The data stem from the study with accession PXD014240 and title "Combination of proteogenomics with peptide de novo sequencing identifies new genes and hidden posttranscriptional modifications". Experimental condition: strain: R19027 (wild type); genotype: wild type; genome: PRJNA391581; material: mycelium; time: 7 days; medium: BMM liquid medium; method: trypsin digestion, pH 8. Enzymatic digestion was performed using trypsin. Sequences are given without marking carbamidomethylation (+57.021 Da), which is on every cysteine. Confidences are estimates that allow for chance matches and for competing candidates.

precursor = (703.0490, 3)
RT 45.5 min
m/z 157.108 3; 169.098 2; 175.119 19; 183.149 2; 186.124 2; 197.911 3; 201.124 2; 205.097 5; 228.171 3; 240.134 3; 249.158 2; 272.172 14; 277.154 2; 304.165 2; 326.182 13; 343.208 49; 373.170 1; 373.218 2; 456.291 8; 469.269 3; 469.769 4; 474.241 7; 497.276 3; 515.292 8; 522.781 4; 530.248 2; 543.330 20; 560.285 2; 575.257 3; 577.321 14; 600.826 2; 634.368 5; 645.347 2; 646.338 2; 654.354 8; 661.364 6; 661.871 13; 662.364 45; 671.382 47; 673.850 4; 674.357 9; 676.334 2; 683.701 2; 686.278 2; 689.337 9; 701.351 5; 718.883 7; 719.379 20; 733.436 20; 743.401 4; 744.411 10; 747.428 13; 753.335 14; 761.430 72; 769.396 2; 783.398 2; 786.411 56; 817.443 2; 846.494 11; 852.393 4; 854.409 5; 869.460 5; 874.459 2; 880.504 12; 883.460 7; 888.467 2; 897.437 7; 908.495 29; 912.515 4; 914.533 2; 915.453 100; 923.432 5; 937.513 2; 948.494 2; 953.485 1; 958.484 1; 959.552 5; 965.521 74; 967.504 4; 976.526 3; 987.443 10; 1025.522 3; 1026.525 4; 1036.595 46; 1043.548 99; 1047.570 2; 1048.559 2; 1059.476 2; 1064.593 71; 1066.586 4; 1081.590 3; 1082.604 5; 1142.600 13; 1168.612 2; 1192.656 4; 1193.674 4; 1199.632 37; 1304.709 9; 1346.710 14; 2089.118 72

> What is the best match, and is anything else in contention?
RLASSFVFGVKEDQSIPAR [99%]

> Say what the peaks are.
157.11 y1-H2O+ | 169.10 int(PA) | 175.12 y1+ | 201.12 int(SI) | 205.10 int(FG) | 228.17 int(VK) | 304.17 int(VFG) | 326.18 y3-NH3+ | 343.21 y3+ | 373.17 int(KED) | 456.29 y4+ | 497.28 b5-H2O+ | 515.29 b5+ | 543.33 y5+ | 634.37 a6+ | 645.35 b6-NH3+ | 654.35 y6-NH3+ | 661.36 b12++ | 662.36 b6+ | 671.38 y6+ | 673.85 y12++ | 718.88 b13++ | 733.44 a7+ | 744.41 b7-NH3+ | 761.43 b7+ | 769.40 y7-NH3+ | 786.41 y7+ | 874.46 b16-NH3++ | 880.50 a8+ | 897.44 y8-H2O+ | 908.50 b8+ | 915.45 y8+ | 948.49 b9-NH3+ | 958.48 b18-NH3++ | 965.52 b9+ | 967.50 y18-NH3++ | 1025.52 y9-H2O+ | 1026.53 y9-NH3+ | 1036.60 a10+ | 1043.55 y9+ | 1047.57 b10-NH3+ | 1064.59 b10+ | 1142.60 y10+ | 1199.63 y11+ | 1304.71 b12-NH3+ | 1346.71 y12+